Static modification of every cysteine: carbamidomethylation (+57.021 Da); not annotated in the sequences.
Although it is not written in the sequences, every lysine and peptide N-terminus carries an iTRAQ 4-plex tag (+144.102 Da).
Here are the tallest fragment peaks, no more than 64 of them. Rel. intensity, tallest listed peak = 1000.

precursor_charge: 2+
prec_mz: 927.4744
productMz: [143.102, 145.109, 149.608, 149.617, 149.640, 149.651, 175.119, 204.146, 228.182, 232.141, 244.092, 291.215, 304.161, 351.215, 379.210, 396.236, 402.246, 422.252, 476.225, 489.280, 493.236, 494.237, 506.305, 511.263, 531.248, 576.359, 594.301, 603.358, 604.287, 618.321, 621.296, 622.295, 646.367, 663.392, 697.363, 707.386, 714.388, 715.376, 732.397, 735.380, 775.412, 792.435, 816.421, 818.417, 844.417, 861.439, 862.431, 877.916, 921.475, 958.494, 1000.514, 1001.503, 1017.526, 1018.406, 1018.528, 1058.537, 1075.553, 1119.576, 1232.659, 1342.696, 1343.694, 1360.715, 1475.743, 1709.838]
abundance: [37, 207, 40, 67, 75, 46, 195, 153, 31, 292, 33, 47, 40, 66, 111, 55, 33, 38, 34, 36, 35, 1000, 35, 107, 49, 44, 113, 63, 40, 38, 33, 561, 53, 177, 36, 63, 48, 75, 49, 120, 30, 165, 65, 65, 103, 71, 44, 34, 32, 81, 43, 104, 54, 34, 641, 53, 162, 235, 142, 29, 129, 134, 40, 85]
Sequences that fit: {"SFDQLTPEESKER": "secure"}
Mods: only the fixed ones
Molecular formula: C74[13C]6H128N20[15N]2O28
Mass error: -3.7 ppm
Matched intensity: 77%
Bonds covered: 12 of 12
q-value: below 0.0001
Protein: Calumenin (Calu, O35887)
Protein positions: 60-72
Measured neutral mass: 1852.934 Da
Stretches of unproven order: none
Peak assignments: {"494.237": "b3", "1018.528": "y7", "622.295": "b4", "232.141": "b1", "1119.576": "y8", "145.109": "intact tag", "175.119": "y1", "663.392": "y4", "792.435": "y5", "204.146": "a1", "1232.659": "y9", "1360.715": "y10", "1343.694": "y10-NH3", "735.380": "b5", "594.301": "a4", "379.210": "b2", "1001.503": "y7-NH3", "844.417": "internal PEESKE", "715.376": "internal PEESK", "351.215": "a2", "818.417": "b6-H2O", "707.386": "a5", "646.367": "y4-NH3", "576.359": "y3", "1000.514": "y7-H2O", "1475.743": "y11", "604.287": "b4-H2O", "304.161": "y2", "618.321": "internal EESK", "489.280": "internal ESK", "476.225": "b3-H2O", "402.246": "internal KE", "244.092": "internal DQ", "921.475": "y6", "775.412": "y5-NH3", "1342.696": "y10-H2O"}

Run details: The sample was taken from Mus musculus. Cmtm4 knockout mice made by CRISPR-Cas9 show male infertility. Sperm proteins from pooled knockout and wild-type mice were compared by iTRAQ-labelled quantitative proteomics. The sample: material: sperm; itraq mix: Cmtm4 knockout and wild type. Enzymatic digestion was performed using trypsin. Mass spectrometer: Q Exactive.